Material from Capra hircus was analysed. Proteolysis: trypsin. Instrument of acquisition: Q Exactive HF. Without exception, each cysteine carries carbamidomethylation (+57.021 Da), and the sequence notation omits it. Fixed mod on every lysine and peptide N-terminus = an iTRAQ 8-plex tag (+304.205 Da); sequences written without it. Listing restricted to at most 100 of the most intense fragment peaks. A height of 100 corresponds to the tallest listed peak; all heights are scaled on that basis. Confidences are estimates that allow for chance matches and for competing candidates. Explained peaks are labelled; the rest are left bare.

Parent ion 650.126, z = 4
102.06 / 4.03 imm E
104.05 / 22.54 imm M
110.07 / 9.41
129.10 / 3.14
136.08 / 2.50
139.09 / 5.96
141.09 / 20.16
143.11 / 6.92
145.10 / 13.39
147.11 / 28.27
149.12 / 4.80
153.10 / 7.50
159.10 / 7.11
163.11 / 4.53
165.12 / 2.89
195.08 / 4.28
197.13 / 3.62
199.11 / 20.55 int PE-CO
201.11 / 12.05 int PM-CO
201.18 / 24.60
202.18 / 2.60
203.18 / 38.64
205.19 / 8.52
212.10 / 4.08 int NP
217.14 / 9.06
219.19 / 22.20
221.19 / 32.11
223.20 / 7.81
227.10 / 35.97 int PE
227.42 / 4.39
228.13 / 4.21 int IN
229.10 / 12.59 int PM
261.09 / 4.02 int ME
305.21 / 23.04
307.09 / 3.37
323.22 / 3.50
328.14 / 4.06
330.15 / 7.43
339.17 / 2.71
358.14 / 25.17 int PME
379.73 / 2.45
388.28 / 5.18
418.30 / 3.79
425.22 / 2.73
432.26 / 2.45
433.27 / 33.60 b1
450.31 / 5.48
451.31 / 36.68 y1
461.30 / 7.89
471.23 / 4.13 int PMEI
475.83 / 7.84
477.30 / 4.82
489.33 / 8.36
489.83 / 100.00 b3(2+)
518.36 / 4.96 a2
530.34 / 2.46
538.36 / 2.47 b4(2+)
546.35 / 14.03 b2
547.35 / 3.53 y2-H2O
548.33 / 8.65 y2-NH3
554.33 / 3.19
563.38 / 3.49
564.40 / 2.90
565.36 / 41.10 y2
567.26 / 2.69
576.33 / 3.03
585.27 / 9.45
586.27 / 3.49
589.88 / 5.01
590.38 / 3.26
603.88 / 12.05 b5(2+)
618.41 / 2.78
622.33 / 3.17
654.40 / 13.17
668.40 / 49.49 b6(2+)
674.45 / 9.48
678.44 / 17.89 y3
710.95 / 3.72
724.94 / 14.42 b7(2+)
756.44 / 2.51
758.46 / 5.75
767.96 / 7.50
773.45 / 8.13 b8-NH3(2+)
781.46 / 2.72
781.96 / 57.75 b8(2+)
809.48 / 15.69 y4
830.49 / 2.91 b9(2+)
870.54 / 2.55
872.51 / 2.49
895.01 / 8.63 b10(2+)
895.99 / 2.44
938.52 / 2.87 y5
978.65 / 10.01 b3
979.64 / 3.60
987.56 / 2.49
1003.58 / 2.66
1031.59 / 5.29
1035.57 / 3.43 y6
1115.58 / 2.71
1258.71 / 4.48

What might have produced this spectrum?
QLKPMEINPEMLNK 0.99

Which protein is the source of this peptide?
Ubiquitin carboxyl-terminal hydrolase (A0A8C2NW27), residues 118 to 131; number of other genes with the same peptide: 5.

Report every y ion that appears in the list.
y1, y2, y3, y4, y5 and y6.

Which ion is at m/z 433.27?
m/z: 433.27 | Ion: b1 | Description: the first residue (Q), charge 1+